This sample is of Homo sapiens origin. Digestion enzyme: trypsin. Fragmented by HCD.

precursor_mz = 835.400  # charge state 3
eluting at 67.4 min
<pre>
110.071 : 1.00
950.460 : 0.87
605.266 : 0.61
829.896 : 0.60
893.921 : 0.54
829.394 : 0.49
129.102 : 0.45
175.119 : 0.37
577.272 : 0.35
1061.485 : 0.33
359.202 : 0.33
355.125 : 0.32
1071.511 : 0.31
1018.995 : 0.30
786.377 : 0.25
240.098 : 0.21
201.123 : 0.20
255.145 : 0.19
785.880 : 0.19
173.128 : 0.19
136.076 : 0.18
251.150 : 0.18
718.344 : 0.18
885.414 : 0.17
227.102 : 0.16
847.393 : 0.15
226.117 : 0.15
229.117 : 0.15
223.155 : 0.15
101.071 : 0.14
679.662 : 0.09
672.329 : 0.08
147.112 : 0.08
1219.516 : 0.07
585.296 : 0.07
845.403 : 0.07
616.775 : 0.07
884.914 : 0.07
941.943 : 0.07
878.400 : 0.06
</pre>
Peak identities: y1 +R 175.119; y3 +SP 359.202; y5 +PE 585.296; y6 +S 672.329; y9 +PEY 1061.485; y13(2+) 785.880; y14(2+) +S 829.394; y15(2+) +E 893.921; y16(2+) +L 950.460; y17(2+) +H 1018.995; b2 +(-17.03)-QQ 240.098; b3 +D 355.125; b5 +LH 605.266; b6 +L 718.344; b7 +E 847.393; y2-NH3 255.145; y15-H2O(2+) 884.914; y15-NH3(2+) 885.414; y16-NH3(2+) 941.943; a5 577.272; DL-CO internal 201.123; LH-CO internal 223.155; PQ internal 226.117; PE internal 227.102; DL internal 229.117; LH internal 251.150; Q immonium 101.071; H immonium 110.071; Y immonium 136.076; y13(2+)+i 786.377; y14(2+)+i 829.896
Plausible peptides:
#1 (-17.03)-QQDLHLESPQRQPEYSPESPR	confident
Formula: C107H162N32O38; Theoretical neutral mass: 2503.1728 Da; Backbone bonds with an ion: 12 of 20; Measured neutral mass: 2503.178 Da; Residues the ladder does not order: Q1-Q2, P9-Q12, P13-Y15, P17-E18, S19-P20